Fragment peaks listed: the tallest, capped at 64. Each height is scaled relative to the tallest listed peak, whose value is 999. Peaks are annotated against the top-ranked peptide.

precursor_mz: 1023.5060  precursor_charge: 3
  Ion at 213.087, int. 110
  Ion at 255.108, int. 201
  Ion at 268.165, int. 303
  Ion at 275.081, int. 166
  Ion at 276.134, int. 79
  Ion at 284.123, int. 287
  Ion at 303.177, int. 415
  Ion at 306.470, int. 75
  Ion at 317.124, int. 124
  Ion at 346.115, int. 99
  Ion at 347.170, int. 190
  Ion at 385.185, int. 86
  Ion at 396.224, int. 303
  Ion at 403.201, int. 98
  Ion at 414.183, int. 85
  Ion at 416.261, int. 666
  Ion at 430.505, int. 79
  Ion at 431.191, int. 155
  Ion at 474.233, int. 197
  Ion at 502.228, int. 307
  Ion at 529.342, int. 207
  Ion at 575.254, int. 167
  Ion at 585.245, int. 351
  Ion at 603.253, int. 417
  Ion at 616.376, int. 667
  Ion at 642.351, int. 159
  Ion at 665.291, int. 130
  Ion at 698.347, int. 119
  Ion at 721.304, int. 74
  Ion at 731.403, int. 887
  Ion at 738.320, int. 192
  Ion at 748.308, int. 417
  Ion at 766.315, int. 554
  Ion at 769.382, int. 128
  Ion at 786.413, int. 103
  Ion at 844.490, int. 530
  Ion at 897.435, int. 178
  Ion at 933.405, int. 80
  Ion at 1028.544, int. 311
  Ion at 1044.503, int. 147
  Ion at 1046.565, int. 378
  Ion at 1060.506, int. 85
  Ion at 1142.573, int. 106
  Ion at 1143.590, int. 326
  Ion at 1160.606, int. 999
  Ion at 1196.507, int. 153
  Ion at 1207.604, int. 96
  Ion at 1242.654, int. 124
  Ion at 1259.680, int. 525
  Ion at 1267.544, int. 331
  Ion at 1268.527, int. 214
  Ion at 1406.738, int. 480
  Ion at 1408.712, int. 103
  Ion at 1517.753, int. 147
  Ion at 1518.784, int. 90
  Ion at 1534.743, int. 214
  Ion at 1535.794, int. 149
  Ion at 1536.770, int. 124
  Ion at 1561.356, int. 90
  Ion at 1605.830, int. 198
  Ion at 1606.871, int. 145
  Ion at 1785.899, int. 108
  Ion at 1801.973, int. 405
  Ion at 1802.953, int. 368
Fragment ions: 303.177 [y2+] | 416.261 [y3+] | 529.342 [y4+] | 616.376 [y5+] | 731.403 [y6+] | 844.490 [y7+] | 1046.565 [y8+] | 1160.606 [y9+] | 1259.680 [y10+] | 1406.738 [y11+] | 1605.830 [y13+] | 1801.973 [y15+] | 275.081 [b3+] | 346.115 [b4+] | 603.253 [b7+] | 766.315 [b8+] | 1196.507 [b12+] | 1267.544 [b13+] | 1028.544 [y8-H2O+] | 1143.590 [y9-NH3+] | 1242.654 [y10-NH3+] | 1517.753 [y12-NH3+] | 585.245 [b7-H2O+] | 748.308 [b8-H2O+] | 738.320 [a8+] | 1534.743 [parent++] | 213.087 [int(PD)] | 268.165 [int(APV)] | 276.134 [int(QF)] | 284.123 [int(PDA)] | 317.124 [int(NW[+15.9949])] | 347.170 [int(AQF)] | 396.224 [int(PVAQ)] | 431.191 [int(W[+15.9949]ID)] | 502.228 [int(PDAFA)]
Call: GGC[+57.0215]ASGLYPDAFAPVAQFVNW[+15.9949]IDSIIQR
Conf.: good, 90%
Next best: -
Mods: carbamidomethylation on C3 and oxidation on W21 | Elemental formula: C139H206N36O41S | Calculated mass: 3067.4862 Da | Intensity explained: 76% | Protein's organism: Homo sapiens | Order not shown by the fragments: G1-C3, S5-L7, P9-F12, P14-V15, A16-Q17, Q27-R28

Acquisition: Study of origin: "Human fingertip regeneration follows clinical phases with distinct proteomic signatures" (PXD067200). The sample comes from Homo sapiens. Digestion protease: trypsin. Recorded on Q Exactive HF.